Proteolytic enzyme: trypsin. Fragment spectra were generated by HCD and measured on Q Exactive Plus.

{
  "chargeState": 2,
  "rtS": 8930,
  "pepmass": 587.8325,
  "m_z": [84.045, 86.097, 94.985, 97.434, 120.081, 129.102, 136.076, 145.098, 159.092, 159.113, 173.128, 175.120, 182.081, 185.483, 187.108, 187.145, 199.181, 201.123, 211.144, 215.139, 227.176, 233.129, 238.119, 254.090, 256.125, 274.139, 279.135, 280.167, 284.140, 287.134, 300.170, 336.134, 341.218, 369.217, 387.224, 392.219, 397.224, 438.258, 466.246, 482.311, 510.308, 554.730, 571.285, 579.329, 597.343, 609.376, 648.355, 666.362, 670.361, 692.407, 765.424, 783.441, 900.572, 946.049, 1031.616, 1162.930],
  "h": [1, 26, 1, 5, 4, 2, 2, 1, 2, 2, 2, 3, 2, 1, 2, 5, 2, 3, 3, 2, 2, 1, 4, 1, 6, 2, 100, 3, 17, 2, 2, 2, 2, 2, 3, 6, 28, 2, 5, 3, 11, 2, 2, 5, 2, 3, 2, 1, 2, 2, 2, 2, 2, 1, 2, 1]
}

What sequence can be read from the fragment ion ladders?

The precursor ion at m/z 587.8325 carries charge 2+, so its neutral mass is 1173.650 Da.

The y ladder begins at 19.018 (water plus a proton) and is read from the C-terminus:
y1 182.081: +163.063 = Y
y2 279.135: +97.054 = P
y3 392.219: +113.084 = L/I
Between the last y ion and the whole peptide (MH+): 782.44 = a gap that this step does not resolve

From the N-terminus, the b series, with one proton (1.007) as its origin:
b2 187.108: +186.101 = a gap consistent with S + V
b3 274.139: +87.031 = S
b4 387.224: +113.085 = L/I
b6 670.361: +283.137 = a gap consistent with P + W
b7 783.441: +113.080 = L/I
Last b ion to whole peptide (MH+, less water): 373.21 = a gap that this step does not resolve

These steps get as far as <186.101>SL<283.137>LLPY, leaving the gaps open. Any L could be I.

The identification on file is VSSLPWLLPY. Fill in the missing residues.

186.101: VS, 186.100 by calculation
283.137: PW, 283.132 by calculation
Peptide mass: 1173.643 Da (calculated).

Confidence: very strong, 99%
Interpreted peaks: 86.097 [Imm-L/I], 136.076 [Imm-Y], 159.092 [Imm-W], 159.113 [a2+], 173.128 [int SL-CO], 182.081 [y1+], 187.108 [b2+], 199.181 [int LL-CO], 201.123 [int SL], 211.144 [int LP], 227.176 [int LL], 274.139 [b3+], 279.135 [y2+], 284.140 [int PW], 300.170 [int WL], 369.217 [b4-H2O+], 387.224 [b4+], 392.219 [y3+], 397.224 [int LPW], 510.308 [int LPWL], 670.361 [b6+], 765.424 [b7-H2O+], 783.441 [b7+]